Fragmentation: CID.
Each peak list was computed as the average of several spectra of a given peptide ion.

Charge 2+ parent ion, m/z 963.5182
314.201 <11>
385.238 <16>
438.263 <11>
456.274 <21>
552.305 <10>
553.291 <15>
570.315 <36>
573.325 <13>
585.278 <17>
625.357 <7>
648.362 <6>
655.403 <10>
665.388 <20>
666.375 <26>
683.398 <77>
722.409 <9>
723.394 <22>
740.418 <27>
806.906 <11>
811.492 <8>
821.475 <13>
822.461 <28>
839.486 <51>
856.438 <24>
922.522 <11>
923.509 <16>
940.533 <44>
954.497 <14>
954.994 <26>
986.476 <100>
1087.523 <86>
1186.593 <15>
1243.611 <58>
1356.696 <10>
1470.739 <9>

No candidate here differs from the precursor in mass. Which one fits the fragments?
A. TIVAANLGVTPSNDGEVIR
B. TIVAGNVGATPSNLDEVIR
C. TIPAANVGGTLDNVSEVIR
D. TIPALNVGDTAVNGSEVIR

Answer: A
Matched b and y ion counts: 17 for A, 5 for B, 2 for C and 1 for D.

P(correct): 0.99
Peak assignments:
b3 314.201
b4 385.238
b5-H2O 438.263
b5 456.274
b6-H2O 552.305
b6-NH3 553.291
b6 570.315
y5 573.325
a7 655.403
b7-H2O 665.388
b7-NH3 666.375
b7 683.398
b8-H2O 722.409
b8-NH3 723.394
b8 740.418
y16++ 806.906
a9 811.492
b9-H2O 821.475
b9-NH3 822.461
b9 839.486
y17++ 856.438
b10-H2O 922.522
b10-NH3 923.509
b10 940.533
parent-H2O++ 954.497
parent-NH3++ 954.994
y9 986.476
y10 1087.523
y11 1186.593
y12 1243.611
y13 1356.696
y14 1470.739